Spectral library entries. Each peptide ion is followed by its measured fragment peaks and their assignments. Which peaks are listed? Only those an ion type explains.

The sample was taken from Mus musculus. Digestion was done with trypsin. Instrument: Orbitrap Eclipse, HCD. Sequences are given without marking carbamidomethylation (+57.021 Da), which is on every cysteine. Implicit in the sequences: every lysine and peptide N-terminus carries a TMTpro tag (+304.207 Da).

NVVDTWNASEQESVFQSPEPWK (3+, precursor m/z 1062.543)
159.092 (int. 91) immonium W
363.167 (int. 133) internal FQS
367.730 (int. 258) y3^2+
419.258 (int. 156) b1
451.320 (int. 332) y1
518.325 (int. 146) b2
617.393 (int. 200) b3
637.399 (int. 149) y2
732.421 (int. 305) b4
734.452 (int. 999) y3
815.459 (int. 95) b5-H2O
833.468 (int. 370) b5
863.498 (int. 106) y4
960.547 (int. 512) y5
991.550 (int. 97) a6
1019.549 (int. 124) b6
1047.579 (int. 349) y6
1133.592 (int. 274) b7
1175.633 (int. 77) y7
1204.628 (int. 342) b8
1291.661 (int. 92) b9
1292.664 (int. 92) b9 isotope
1420.705 (int. 113) b10
Assignment confidence: 99%

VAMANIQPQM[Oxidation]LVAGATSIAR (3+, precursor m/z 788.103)
175.119 (int. 75) y1
186.087 (int. 55) internal AN
198.124 (int. 51) internal QP-CO
226.119 (int. 233) internal QP
246.156 (int. 44) y2
305.215 (int. 61) whole tag
339.203 (int. 59) internal IQP
373.154 (int. 235) internal PQM[Oxidation]
376.288 (int. 87) a1
404.283 (int. 265) b1
446.272 (int. 56) y4
475.320 (int. 345) b2
486.238 (int. 84) internal PQM[Oxidation]L
547.320 (int. 39) y5
606.361 (int. 464) b3
618.357 (int. 65) y6
633.861 (int. 33) y13-CH4SO^2+
665.862 (int. 41) y13^2+
666.363 (int. 49) y13^2+ isotope
675.379 (int. 286) y7
677.398 (int. 356) b4
746.416 (int. 521) y8
763.447 (int. 113) a5
791.441 (int. 999) b5
845.484 (int. 312) y9
876.530 (int. 66) a6
904.524 (int. 265) b6
958.568 (int. 217) y10
1015.562 (int. 41) b7-NH3
1032.584 (int. 293) b7
1041.605 (int. 255) y11-CH4SO
1105.604 (int. 78) y11
1169.664 (int. 55) y12-CH4SO
1266.717 (int. 549) y13-CH4SO
1267.720 (int. 604) y13-CH4SO isotope
1330.714 (int. 160) y13
1331.719 (int. 182) y13 isotope
Assignment confidence: 99%

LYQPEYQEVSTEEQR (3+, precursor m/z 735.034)
136.076 (int. 399) immonium Y
175.119 (int. 101) y1
199.108 (int. 164) internal PE-CO
209.092 (int. 26) internal PE-H2O
227.103 (int. 278) internal PE
240.098 (int. 31) internal QE-H2O
258.109 (int. 65) internal QE
286.151 (int. 49) y2-NH3
292.130 (int. 101) internal YQ
303.178 (int. 160) y2
305.215 (int. 64) whole tag
390.166 (int. 65) internal PEY
390.304 (int. 102) a1
418.299 (int. 491) b1
421.172 (int. 56) internal EYQ
432.221 (int. 100) y3
518.225 (int. 55) internal YQPE
553.367 (int. 56) a2
561.263 (int. 72) y4
581.362 (int. 485) b2
647.268 (int. 36) internal PEYQE
662.311 (int. 132) y5
681.426 (int. 127) a3
709.421 (int. 999) b3
732.320 (int. 22) y6-NH3
749.343 (int. 478) y6
830.402 (int. 24) y7-H2O
848.411 (int. 346) y7
907.521 (int. 50) a5
918.490 (int. 36) b5-NH3
935.516 (int. 321) b5
959.443 (int. 48) y8-H2O
977.454 (int. 315) y8
1070.585 (int. 29) a6
1087.502 (int. 34) y9-H2O
1088.488 (int. 96) y9-NH3
1098.579 (int. 64) b6
1105.512 (int. 194) y9
1268.576 (int. 174) y10
1494.670 (int. 50) y12
1495.675 (int. 62) y12 isotope
Assignment confidence: 99%